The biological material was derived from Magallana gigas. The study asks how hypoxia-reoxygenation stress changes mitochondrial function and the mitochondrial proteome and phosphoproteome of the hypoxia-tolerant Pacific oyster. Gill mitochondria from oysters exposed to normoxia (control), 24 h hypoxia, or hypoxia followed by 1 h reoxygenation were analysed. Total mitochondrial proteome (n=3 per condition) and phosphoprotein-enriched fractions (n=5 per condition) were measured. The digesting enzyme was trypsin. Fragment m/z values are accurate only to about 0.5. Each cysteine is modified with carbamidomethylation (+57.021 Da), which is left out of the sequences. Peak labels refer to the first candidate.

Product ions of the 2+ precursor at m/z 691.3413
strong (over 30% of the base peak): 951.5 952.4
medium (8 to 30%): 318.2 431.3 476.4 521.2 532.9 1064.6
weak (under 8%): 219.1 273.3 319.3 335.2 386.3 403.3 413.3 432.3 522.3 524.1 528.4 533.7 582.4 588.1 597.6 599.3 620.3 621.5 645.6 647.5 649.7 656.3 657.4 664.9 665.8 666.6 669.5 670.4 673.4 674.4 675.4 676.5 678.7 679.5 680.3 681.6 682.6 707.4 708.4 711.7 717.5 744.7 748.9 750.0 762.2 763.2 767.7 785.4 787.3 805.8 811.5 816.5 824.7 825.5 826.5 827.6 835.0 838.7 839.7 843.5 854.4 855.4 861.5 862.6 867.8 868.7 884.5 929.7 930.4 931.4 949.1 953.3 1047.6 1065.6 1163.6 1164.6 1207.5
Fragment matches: 335.2 [y2 +CR], 521.2 [y3 +W], 620.3 [y4 +V], 707.4 [y5 +S], 854.4 [y6 +F], 951.5 [y7 +P], 476.4 [y7++], 1064.6 [y8 +L], 532.9 [y8++], 1163.6 [y9 +V], 582.4 [y9++], 219.1 [b2 +SM], 318.2 [b3 +V], 431.3 [b4 +L], 675.4 [b6 +PF], 861.5 [b8 +SV], 843.5 [b8-H2O], 403.3 [a4], 432.3 [b4 13C], 522.3 [y3 13C], 621.5 [y4 13C], 708.4 [y5 13C], 855.4 [y6 13C], 862.6 [b8 13C], 952.4 [y7 13C], 1065.6 [y8 13C], 1164.6 [y9 13C]
First choice: SMVLPFSVWCR
Estimated confidence: very high
Elemental formula: C63H96N16O15S2
Calculated mass: 1380.6682 Da
Precursor mass error: -0.1 ppm
Matched intensity: 75%
Cleavages seen: 8 of 10
From protein: Cytochrome c oxidase subunit 2 (COX2, A0A0G2R561)
Protein positions: 141-151
Species: Magallana gigas
Order taken from the database: S1-M2, C10-R11